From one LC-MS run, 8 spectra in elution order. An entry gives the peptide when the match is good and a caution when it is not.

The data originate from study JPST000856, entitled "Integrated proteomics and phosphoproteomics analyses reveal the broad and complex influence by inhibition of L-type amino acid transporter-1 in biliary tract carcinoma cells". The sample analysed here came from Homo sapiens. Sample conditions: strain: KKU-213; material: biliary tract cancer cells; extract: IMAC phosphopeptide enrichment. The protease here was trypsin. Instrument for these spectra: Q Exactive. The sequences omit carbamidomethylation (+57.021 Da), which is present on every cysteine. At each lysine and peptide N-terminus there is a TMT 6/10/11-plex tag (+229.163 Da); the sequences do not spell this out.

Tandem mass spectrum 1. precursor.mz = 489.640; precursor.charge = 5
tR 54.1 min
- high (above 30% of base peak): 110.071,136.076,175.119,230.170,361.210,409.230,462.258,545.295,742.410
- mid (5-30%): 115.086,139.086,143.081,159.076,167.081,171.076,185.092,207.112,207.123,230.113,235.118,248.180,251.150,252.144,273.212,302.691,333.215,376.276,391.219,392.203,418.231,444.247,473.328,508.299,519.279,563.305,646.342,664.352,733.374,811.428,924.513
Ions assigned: 175.119 (y1); 409.230 (y3); 508.299 (y4); 742.410 (y6); 361.210 (b1); 462.258 (b2); 563.305 (b3); 664.352 (b4); 391.219 (y3-18); 392.203 (y3-17); 811.428 (y7-98); 924.513 (y8-98); 444.247 (b2-18); 545.295 (b3-18); 646.342 (b4-18); 733.374 (b5-18); 333.215 (a1); 115.086 (internal AA-28); 143.081 (internal AA); 159.076 (internal SA); 207.123 (internal PH-28); 230.113 (internal SAA); 235.118 (internal PH); 251.150 (internal HL); 110.071 (H immonium); 136.076 (Y immonium); 230.170 (whole tag)
Rank 1: MTTTSAAAYGTHLS[Phospho]PHVPHR
P(correct): 99%
Mods: phosphorylation on S14 | Cleavages seen: 8 of 19

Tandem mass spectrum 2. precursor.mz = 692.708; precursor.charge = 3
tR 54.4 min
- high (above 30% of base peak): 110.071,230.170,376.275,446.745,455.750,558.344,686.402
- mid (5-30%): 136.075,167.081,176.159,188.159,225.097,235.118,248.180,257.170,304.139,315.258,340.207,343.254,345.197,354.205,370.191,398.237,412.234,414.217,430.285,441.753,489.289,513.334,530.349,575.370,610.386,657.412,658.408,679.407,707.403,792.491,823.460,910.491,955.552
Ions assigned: 376.275 (y1); 513.334 (y2); 257.170 (y2^2); 610.386 (y3); 343.254 (b1); 430.285 (b2); 558.344 (b3); 686.402 (b4); 823.460 (b5); 412.234 (b5^2); 910.491 (b6); 455.750 (b6^2); 679.407 (y4-98); 340.207 (y4-98^2); 792.491 (y5-98); 955.552 (y6-98); 446.745 (b6-18^2); 315.258 (a1); 530.349 (a3); 658.408 (a4); 225.097 (internal HS); 235.118 (internal PH); 110.071 (H immonium); 136.075 (Y immonium); 230.170 (whole tag)
Rank 1: ISQQHSIYIS[Phospho]PHK
P(correct): 99%
Mods: phosphorylation on S10 | Cleavages seen: 9 of 12

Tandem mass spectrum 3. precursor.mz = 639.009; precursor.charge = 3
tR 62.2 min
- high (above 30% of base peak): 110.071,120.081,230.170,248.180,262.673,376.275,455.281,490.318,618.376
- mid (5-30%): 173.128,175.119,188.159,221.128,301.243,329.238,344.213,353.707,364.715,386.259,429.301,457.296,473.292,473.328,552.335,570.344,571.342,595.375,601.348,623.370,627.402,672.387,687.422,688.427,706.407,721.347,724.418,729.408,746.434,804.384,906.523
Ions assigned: 376.275 (y1); 490.318 (y2); 618.376 (y3); 746.434 (y4); 329.238 (b1); 386.259 (b2); 721.347 (b5); 473.292 (y2-17); 601.348 (y3-17); 729.408 (y4-17); 455.281 (b3-98); 552.335 (b4-98); 623.370 (b5-98); 724.418 (b6-98); 804.384 (b6-18); 301.243 (a1); 120.081 (F immonium); 230.170 (whole tag)
Rank 1: VGS[Phospho]PATVTFQQNK
P(correct): 99%
Mods: phosphorylation on S3 | Cleavages seen: 7 of 12

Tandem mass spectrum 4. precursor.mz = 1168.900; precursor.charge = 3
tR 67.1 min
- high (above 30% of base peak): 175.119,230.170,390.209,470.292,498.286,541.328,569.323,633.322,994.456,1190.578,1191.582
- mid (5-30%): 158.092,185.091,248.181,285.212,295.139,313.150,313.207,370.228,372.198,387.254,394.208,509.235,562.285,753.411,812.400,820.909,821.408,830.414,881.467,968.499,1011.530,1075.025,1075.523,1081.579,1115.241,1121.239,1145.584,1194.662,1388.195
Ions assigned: 175.119 (y1); 390.209 (y3); 994.456 (y9); 1190.578 (y11); 562.285 (b3); 633.322 (b4); 1145.584 (b9); 158.092 (y1-17); 372.198 (y3-18); 1075.523 (y10-18); 820.909 (y15-98^2); 1075.025 (y20-98^2); 370.228 (b2-64); 498.286 (b3-64); 569.323 (b4-64); 753.411 (b6-64); 881.467 (b7-64); 968.499 (b8-64); 1081.579 (b9-64); 1194.662 (b10-64); 295.139 (internal PSQ-18); 313.150 (internal PSQ); 394.208 (internal PPAQ); 509.235 (internal PPAQD); 230.170 (whole tag); 1191.582 (y11 iso1)
Rank 1: M[Oxidation]GQAPSQSLLPPAQDQPRS[Phospho]PVPSAFSDQSR
P(correct): 90%
Mods: oxidation on M1 and phosphorylation on S19 | Cleavages seen: 7 of 29 | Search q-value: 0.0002

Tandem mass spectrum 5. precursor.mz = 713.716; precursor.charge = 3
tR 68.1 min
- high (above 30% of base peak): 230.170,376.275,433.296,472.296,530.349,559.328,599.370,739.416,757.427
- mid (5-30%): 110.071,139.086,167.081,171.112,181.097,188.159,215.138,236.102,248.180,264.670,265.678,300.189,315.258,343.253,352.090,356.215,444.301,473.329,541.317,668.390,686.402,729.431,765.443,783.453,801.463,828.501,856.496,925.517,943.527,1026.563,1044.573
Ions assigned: 376.275 (y1); 433.296 (y2); 530.349 (y3); 265.678 (y3^2); 343.253 (b1); 472.296 (b2); 559.328 (b3); 757.427 (b5); 856.496 (b6); 943.527 (b7); 1044.573 (b8); 599.370 (y4-98); 300.189 (y4-98^2); 686.402 (y5-98); 783.453 (y6-98); 541.317 (b3-18); 739.416 (b5-18); 925.517 (b7-18); 1026.563 (b8-18); 315.258 (a1); 444.301 (a2); 729.431 (a5); 828.501 (a6); 215.138 (internal TL); 352.090 (internal PSS[Phospho]); 230.170 (whole tag)
Rank 1: LESPTVSTLTPSS[Phospho]PGK
P(correct): 90%
Runners-up: LESPTVSTLT[Phospho]PSSPGK, 5%
Mods: phosphorylation on S13 | Cleavages seen: 10 of 15

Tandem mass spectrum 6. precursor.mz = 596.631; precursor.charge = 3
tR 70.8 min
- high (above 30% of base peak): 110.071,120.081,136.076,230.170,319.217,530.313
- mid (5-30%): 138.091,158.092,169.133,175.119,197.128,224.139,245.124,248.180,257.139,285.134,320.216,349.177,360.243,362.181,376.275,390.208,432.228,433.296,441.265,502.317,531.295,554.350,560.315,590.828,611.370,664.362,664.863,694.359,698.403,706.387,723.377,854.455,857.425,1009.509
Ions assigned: 376.275 (y1); 433.296 (y2); 349.177 (y4^2); 432.228 (b2); 531.295 (b3); 694.359 (b4); 857.425 (b5); 502.317 (y3-98); 120.081 (F immonium); 136.076 (Y immonium); 230.170 (whole tag)
Rank 1: SDVYYFSPS[Phospho]GK
P(correct): 75%
Runners-up: SDVYYFS[Phospho]PSGK, 15%
Likely interfering peptide: PGGLGSS[Phospho]SLYGLGASR, 3+, precursor 596.63. Ions: 175.119 (y1); 390.208 (y4); 441.265 (b3); 554.350 (b4); 560.315 (y6); 611.370 (b5); 698.403 (b6); 723.377 (y7)

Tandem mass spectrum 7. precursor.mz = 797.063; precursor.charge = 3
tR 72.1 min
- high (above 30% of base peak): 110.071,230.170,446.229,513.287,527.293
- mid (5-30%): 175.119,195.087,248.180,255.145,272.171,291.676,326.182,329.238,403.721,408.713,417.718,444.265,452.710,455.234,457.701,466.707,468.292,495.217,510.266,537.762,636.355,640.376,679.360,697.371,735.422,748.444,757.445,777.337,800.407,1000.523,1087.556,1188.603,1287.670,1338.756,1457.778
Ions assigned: 175.119 (y1); 527.293 (y5); 640.376 (y6); 800.407 (y7); 1000.523 (y9); 1087.556 (y10); 1188.603 (y11); 1287.670 (y12); 1457.778 (y14); 329.238 (b1); 444.265 (b2); 466.707 (b6^2); 495.217 (b7^2); 326.182 (y3-17); 510.266 (y5-17); 255.145 (y5-18^2); 513.287 (b3-98); 697.371 (b5-98); 777.337 (b5-18); 417.718 (b6-98^2); 457.701 (b6-18^2); 446.229 (b7-98^2); 195.087 (internal HG); 110.071 (H immonium); 230.170 (whole tag)
Rank 1: VDS[Phospho]PSHGLVTSSLCIPSPAR
P(correct): 99%
Mods: phosphorylation on S3 | Cleavages seen: 12 of 19

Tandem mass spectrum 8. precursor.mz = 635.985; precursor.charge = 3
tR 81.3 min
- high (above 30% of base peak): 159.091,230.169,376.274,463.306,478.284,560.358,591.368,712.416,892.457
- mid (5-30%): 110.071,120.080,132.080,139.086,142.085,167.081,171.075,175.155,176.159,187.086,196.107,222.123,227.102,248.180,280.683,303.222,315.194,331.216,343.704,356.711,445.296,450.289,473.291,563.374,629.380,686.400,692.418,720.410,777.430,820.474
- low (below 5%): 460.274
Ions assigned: 376.274 (y1); 463.306 (y2); 560.358 (y3); 280.683 (y3^2); 331.216 (b1); 478.284 (b2); 591.368 (b3); 720.410 (b4); 777.430 (b5); 892.457 (b6); 445.296 (y2-18); 629.380 (y4-98); 315.194 (y4-98^2); 460.274 (b2-18); 303.222 (a1); 450.289 (a2); 563.374 (a3); 692.418 (a4); 120.080 (F immonium); 159.091 (W immonium); 230.169 (whole tag)
Rank 1: TFLEGDWTS[Phospho]PSK
P(correct): 98%
Mods: phosphorylation on S9 | Cleavages seen: 9 of 11